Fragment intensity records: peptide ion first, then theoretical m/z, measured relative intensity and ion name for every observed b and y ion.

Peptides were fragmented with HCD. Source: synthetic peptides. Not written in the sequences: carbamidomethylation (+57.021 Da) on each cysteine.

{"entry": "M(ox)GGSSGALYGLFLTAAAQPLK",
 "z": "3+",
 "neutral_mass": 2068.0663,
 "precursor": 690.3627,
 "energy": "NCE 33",
 "mzs": [147.113,205.064,260.197,262.086,349.118,357.250,485.308,556.345,564.208,627.382,677.292,698.420,799.467,840.356,897.377,912.551,1010.461,1059.620,1157.530,1229.725],
 "intensities": [260,92,102,55,64,999,95,219,136,553,291,522,838,67,525,434,300,270,126,43],
 "label": ["y1","b2","y2","b3","b4","y3","y4","y5","b7","y6","b8","y7","y8","b9","b10","y9","b11","y10","b12","y12"]}

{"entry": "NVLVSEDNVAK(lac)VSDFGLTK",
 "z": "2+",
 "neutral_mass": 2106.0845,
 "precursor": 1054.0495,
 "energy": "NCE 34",
 "mzs": [147.113,214.119,248.160,327.203,361.245,418.266,426.271,513.303,565.334,680.361,757.373,767.393,866.462,871.416,970.484,1066.578,1137.615,1236.683,1350.726,1465.753,1594.796,1681.828,1780.896,1893.980],
 "intensities": [65,962,176,999,56,183,149,30,329,148,50,541,420,37,62,294,565,79,116,131,109,397,113,45],
 "label": ["y1","b2","y2","b3","y3","y4","b4","b5","y5","y6","b7","y7","y8","b8","b9","y9","y10","y11","y12","y13","y14","y15","y16","y17"]}

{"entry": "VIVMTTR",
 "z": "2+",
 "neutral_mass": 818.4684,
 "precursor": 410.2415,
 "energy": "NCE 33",
 "mzs": [175.119,213.160,276.167,312.228,377.214,508.255,607.323,720.407],
 "intensities": [259,232,34,9,136,346,999,128],
 "label": ["y1","b2","y2","b3","y3","y4","y5","y6"]}